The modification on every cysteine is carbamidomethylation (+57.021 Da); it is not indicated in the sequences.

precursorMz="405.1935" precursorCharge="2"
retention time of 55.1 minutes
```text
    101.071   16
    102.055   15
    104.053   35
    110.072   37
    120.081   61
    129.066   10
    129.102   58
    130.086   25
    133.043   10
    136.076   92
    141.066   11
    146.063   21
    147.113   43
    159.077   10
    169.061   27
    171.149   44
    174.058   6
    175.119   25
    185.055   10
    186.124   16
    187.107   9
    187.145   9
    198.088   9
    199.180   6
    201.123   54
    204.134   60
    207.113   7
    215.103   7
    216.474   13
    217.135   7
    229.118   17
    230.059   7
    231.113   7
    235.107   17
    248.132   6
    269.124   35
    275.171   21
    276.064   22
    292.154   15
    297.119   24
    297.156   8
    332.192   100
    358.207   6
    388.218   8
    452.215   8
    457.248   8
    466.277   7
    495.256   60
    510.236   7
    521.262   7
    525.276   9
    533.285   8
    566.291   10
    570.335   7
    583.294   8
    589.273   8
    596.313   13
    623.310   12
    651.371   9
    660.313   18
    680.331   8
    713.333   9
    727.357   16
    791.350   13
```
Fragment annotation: {"147.113": "y1 +K", "204.134": "y2 +G", "275.171": "y3 +A", "332.192": "y4 +G", "495.256": "y5 +Y", "248.132": "y5^2+", "566.291": "y6 +A", "623.310": "y7 +G", "680.331": "y8 +G", "129.102": "y1-H2O", "130.086": "y1-NH3", "186.124": "y2-H2O", "187.107": "y2-NH3", "169.061": "b2-H2O", "297.119": "b4-H2O", "102.055": "a1", "159.077": "a2", "101.071": "internal GA-CO", "129.066": "internal GA", "207.113": "internal AY-CO", "235.107": "internal AY", "136.076": "Y immonium"}
Proposed sequence: EGGAYGAGK (very strong, 99%)
Mods: none | Chemical formula: C34H52N10O13 | Error: +1.1 ppm | Cleavages seen: 8 of 8 | Source protein: Synaptogyrin-1 (SYNGR1, O43759) | Organism: Homo sapiens | Precursor neutral mass: 808.372 Da

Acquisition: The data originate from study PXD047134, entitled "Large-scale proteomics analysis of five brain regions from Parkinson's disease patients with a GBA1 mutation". organism=Homo sapiens. Tissue lysed in 5% SDS, S-Trap digestion with trypsin, nanoUPLC C18 (T3 HSS) 150 min gradient, Q Exactive HFX, data-dependent acquisition Top20. The sample: material: brain tissue; clinical group: idiopathic Parkinson's disease. Peptides were produced with trypsin as the protease. Fragmentation | HCD.